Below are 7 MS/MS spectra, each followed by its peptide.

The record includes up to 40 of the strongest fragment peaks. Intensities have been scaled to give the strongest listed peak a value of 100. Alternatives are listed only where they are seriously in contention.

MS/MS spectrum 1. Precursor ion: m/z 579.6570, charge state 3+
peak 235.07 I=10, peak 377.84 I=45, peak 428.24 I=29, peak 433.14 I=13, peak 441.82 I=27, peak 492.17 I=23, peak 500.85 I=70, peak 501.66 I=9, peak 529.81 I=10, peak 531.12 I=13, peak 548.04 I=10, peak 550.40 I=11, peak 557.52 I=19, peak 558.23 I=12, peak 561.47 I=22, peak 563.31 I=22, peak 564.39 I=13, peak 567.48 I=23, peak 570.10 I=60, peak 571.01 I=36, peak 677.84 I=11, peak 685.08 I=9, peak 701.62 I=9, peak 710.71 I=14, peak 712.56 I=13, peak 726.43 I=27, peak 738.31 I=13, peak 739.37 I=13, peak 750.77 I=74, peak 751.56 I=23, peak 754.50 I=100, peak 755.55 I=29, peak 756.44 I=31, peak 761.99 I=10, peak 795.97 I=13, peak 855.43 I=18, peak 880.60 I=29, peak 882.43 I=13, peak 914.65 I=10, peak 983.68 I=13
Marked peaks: 377.84 y7^2, 428.24 b8^2, 441.82 y8^2, 492.17 b9^2, 548.04 y10^2, 738.31 b7-18, 754.50 y7, 756.44 b7, 795.97 b15^2, 855.43 b8, 882.43 y8, 983.68 b9
Putative peptide: NIDQGDIVQPGQVLIK
Est. probability: 0.90
Precursor mass error: +1.3 ppm
Residues the ladder does not order: N1-D6, P10-I15

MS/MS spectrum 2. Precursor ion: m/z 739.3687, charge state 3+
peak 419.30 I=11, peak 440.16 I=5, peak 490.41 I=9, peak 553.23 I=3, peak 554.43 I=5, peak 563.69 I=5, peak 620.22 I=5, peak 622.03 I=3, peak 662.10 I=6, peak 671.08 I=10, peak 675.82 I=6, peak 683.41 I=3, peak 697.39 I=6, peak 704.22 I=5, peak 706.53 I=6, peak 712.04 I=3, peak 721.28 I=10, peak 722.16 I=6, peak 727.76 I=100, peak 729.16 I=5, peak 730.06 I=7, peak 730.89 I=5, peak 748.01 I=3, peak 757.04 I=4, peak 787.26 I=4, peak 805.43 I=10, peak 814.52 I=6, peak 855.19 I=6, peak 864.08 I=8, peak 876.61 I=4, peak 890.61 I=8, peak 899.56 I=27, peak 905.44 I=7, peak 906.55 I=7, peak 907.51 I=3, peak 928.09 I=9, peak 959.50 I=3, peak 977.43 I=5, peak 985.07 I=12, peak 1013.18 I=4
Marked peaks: 419.30 y4, 490.41 y5 or b4, 671.08 b12^2, 706.53 b13^2, 757.04 b14^2, 805.43 y8, 814.52 b15^2, 876.61 y9, 899.56 b17^2, 928.09 b18^2, 977.43 y10, 985.07 b19^2
Putative peptide: QMTEADHTVIITATDVAGNTK
Est. probability: 0.99
Precursor mass error: +2.3 ppm
Residues the ladder does not order: Q1-I11, V16-A17, T20-K21

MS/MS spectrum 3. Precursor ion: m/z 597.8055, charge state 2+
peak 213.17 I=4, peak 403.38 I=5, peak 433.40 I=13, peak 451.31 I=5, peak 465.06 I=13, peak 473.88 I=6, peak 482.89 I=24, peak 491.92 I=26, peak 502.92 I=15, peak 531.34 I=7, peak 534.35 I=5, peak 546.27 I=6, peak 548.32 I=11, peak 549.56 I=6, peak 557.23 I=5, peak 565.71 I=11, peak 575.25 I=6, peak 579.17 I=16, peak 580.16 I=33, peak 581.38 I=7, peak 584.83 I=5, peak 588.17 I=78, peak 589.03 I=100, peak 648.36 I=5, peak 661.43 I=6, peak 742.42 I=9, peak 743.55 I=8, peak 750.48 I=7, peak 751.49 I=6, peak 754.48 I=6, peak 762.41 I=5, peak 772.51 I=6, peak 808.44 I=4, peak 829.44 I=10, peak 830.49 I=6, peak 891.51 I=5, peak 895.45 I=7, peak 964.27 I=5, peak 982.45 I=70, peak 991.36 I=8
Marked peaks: 213.17 b2, 433.40 y4, 482.89 y9-18^2, 491.92 y9^2, 534.35 b5, 546.27 y5, 548.32 y10^2, 589.03 p-18^2, 661.43 y6, 762.41 b7, 808.44 y7, 895.45 y8, 982.45 y9, 991.36 b9
Putative peptide: VLSSM(+15.99)DLTQGK
Est. probability: 0.99
Precursor mass error: +0.2 ppm
Residues the ladder does not order: T8-Q9, G10-K11

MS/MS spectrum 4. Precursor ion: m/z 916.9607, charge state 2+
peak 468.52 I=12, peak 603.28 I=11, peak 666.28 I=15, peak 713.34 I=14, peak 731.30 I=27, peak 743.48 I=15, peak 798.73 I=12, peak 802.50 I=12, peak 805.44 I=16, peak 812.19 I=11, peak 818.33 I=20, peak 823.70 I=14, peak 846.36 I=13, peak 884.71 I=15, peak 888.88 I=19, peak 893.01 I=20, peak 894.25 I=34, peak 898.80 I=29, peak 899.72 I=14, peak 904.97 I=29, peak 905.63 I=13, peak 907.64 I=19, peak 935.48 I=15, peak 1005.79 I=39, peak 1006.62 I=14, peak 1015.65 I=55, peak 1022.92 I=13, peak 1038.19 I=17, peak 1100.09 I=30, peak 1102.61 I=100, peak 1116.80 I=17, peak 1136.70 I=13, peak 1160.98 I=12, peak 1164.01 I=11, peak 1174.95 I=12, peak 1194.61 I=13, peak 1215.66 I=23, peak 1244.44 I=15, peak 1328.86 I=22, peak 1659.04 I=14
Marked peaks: 603.28 y5, 713.34 b6-18, 731.30 b6, 805.44 y7, 818.33 b7, 1015.65 y9, 1102.61 y10, 1215.66 y11, 1328.86 y12, 1659.04 b15
Putative peptide: M(+15.99)EVELLSPIAMEEGLR
Est. probability: 0.90
Precursor mass error: +0.5 ppm
Residues the ladder does not order: M1-E4, P8-I9, A10-M11, E12-L15

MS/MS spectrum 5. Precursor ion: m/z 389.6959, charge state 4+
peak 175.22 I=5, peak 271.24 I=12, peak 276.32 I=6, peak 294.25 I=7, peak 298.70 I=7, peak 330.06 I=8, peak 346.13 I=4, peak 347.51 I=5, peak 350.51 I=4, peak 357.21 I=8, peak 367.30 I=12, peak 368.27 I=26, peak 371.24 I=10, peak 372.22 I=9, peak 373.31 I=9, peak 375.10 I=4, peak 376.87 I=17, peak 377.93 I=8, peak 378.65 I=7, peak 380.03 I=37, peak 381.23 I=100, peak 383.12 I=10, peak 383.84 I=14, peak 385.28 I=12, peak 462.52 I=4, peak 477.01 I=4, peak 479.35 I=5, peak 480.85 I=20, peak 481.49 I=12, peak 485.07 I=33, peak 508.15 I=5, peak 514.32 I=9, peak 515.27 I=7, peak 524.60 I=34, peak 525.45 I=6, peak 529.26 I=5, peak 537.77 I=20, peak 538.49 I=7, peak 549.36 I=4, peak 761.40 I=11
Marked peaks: 271.24 b2, 276.32 y2, 357.21 a3, 367.30 b3-18, 368.27 b3-17, 381.23 y6^2, 385.28 b3, 480.85 y8^2, 537.77 y9^2, 549.36 y4, 761.40 y6
Putative peptide: NRNPNAKPDSWEK
Est. probability: 0.99
Precursor mass error: +0.4 ppm
Residues the ladder does not order: N1-R2, A6-K7, P8-D9, S10-W11, E12-K13

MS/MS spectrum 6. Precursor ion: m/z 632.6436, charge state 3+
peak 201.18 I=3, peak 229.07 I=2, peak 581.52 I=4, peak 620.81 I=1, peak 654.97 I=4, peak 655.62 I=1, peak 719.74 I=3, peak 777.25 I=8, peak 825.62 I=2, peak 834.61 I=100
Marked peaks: 201.18 a2, 229.07 b2, 581.52 y10^2, 654.97 y11^2, 719.74 y12^2, 777.25 y13^2, 834.61 y14^2
Putative peptide: DIDDEFGIIDGDIFRR
Est. probability: 0.90
Precursor mass error: +1.5 ppm
Residues the ladder does not order: D1-I2, G7-R16

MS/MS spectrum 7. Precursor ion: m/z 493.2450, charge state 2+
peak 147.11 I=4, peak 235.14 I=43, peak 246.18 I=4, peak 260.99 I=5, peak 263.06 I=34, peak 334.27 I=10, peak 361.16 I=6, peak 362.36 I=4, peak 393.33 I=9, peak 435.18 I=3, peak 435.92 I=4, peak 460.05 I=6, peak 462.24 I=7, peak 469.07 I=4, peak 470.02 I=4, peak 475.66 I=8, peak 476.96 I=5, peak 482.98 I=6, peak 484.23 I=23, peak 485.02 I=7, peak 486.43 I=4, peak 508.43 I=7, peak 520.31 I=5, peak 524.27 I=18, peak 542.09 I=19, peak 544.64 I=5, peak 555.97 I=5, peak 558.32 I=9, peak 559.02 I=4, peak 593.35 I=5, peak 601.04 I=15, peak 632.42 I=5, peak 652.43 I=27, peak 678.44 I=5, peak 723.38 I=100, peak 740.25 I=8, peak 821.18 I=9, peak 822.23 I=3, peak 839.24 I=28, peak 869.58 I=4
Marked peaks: 147.11 y1, 235.14 a2, 246.18 y2, 263.06 b2, 334.27 b3, 393.33 y3, 435.92 y7^2, 462.24 b4, 484.23 p-18^2, 524.27 y4, 593.35 b5, 652.43 y5, 723.38 y6, 740.25 b6, 839.24 b7
Putative peptide: DFAQMFVK
Est. probability: 0.99
Precursor mass error: +1.6 ppm
Residues the ladder does not order: none

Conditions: Organisms in this study: Bathymodiolus thermophilus and Bathymodiolus azoricus. enzyme=trypsin. The fragment scans are low resolution (about ±0.5 m/z).